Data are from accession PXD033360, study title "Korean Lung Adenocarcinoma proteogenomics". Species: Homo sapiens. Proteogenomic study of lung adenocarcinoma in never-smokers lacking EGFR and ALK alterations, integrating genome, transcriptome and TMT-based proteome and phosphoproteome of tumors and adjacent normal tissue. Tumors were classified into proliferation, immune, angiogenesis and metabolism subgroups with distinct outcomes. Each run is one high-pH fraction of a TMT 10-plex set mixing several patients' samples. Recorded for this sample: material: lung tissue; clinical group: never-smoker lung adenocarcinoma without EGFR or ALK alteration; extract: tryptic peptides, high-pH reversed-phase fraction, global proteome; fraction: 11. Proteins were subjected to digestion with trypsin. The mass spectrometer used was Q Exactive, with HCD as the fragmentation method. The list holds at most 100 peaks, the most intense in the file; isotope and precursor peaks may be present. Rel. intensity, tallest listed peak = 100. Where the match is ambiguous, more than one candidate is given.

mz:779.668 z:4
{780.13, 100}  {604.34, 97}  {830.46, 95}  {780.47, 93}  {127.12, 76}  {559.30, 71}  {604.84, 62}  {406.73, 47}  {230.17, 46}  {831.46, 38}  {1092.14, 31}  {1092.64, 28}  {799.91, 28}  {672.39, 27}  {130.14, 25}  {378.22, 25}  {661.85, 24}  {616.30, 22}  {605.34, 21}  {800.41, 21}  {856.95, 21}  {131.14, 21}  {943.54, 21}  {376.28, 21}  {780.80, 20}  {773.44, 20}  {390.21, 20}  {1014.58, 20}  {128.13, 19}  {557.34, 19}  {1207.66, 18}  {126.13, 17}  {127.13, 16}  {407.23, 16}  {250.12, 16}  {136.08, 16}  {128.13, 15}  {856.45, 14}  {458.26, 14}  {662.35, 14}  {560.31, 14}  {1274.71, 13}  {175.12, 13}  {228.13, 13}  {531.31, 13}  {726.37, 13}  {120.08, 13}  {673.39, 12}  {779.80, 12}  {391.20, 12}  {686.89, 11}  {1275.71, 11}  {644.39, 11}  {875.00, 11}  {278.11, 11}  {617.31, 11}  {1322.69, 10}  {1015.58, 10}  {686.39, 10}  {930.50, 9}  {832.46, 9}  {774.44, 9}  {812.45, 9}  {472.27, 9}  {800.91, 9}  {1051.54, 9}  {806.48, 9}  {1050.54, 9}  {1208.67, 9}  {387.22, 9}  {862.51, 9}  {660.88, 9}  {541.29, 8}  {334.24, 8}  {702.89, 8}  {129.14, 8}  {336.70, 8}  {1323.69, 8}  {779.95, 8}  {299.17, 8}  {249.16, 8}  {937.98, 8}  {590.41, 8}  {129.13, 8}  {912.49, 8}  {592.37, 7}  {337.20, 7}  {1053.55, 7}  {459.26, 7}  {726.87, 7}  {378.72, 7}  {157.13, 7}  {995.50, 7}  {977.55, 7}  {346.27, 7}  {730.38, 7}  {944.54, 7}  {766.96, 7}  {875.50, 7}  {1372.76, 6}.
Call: [TMT6plex]-GGNTLTGLALNYIFEN[Deamidated]SFK[TMT6plex]PEAGSR
Certainty: firm, 99%
Modifications: a TMT 6/10/11-plex tag on the N-terminus, deamidation on N16 and a TMT 6/10/11-plex tag on K19; Molecular formula: C134[13C]8H221N33[15N]2O43; Calculated mass: 3114.6392 Da; Cleavages seen: 16 of 24
Annotation: F immonium (120.08), reporter (126.13), reporter (127.12), reporter (127.13), reporter (128.13), reporter (128.13), reporter (129.13), reporter (129.14), reporter (130.14), reporter (131.14), Y immonium (136.08), y1 (175.12), LN internal (228.13), cleaved tag (230.17), NY-CO internal (250.12), NY internal (278.11), ALN internal (299.17), y4 (390.21), LNY internal (391.20), b3 (458.26), b3 M+1 (459.26), a4 (531.31), b4-H2O (541.29), b4 (559.30), b4 M+1 (560.31), SFK[TMT6plex] internal (592.37), y9++ (604.34), y9++ M+1 (604.84), y9++ M+2 (605.34), y6 (616.30), y6 M+1 (617.31), a5 (644.39), y10++ (661.85), y10++ M+1 (662.35), b5 (672.39), b5 M+1 (673.39), y11++ (726.37), y11++ M+1 (726.87), b6 (773.44), b6 M+1 (774.44), y12++ (799.91), y12++ M+1 (800.41), y12++ M+2 (800.91), b7-H2O (812.45), b7 (830.46), b7 M+1 (831.46), b7 M+2 (832.46), y13++ (856.45), y13++ M+1 (856.95), y14++ (937.98), b8 (943.54), b8 M+1 (944.54), b9 (1014.58), b9 M+1 (1015.58), y16++ (1051.54), y9 (1207.66), y9 M+1 (1208.67), y10 (1322.69), y10 M+1 (1323.69)